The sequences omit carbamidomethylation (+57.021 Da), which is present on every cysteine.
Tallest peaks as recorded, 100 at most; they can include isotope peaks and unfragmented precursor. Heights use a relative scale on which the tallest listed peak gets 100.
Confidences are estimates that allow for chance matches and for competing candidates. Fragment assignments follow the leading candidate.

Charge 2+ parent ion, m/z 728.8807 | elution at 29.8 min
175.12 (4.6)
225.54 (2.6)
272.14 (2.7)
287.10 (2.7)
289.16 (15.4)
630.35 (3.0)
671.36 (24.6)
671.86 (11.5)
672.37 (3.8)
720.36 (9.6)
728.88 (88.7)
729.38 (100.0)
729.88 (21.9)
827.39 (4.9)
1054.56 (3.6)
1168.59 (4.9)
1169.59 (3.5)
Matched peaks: 175.12 [y1 +R]; 289.16 [y2 +N]; 630.35 [y5 +LVE]; 671.36 [y12²⁺]; 287.10 [b3 +DNG]; 827.39 [b8]; 1168.59 [b11 +LVE]; 272.14 [y2-NH3]; 1054.56 [y9-NH3]; 720.36 [precursor-NH3²⁺]; 728.88 [precursor²⁺]; 671.86 [y12²⁺ iso1]; 672.37 [y12²⁺ iso2]; 729.38 [precursor²⁺ iso1]; 729.88 [precursor²⁺ iso2]; 1169.59 [b11 iso1]
Best candidate: DNGVGRLDLVENR (probable, 90%)
Calculated monoisotopic mass: 1455.7430 Da | Explained intensity: 99% | Backbone bonds with an ion: 5 of 12 | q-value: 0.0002 | Protein's organism: Caulobacter vibrioides | Measured neutral mass: 1455.747 Da | Order not fixed by the main ion series: N2-G3, V4-D8, L9-E11

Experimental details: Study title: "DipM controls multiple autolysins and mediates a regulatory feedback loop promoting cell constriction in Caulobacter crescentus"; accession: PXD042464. Species sampled: Caulobacter vibrioides. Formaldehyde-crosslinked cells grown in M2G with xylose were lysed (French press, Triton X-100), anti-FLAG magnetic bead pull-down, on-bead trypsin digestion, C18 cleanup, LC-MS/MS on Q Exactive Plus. The sample: strain: NA1000 derivative; material: cells; extract: anti-FLAG co-immunoprecipitation after formaldehyde crosslinking. Proteolysis: trypsin. The measurements used Q Exactive Plus as the mass spectrometer and HCD for fragmentation.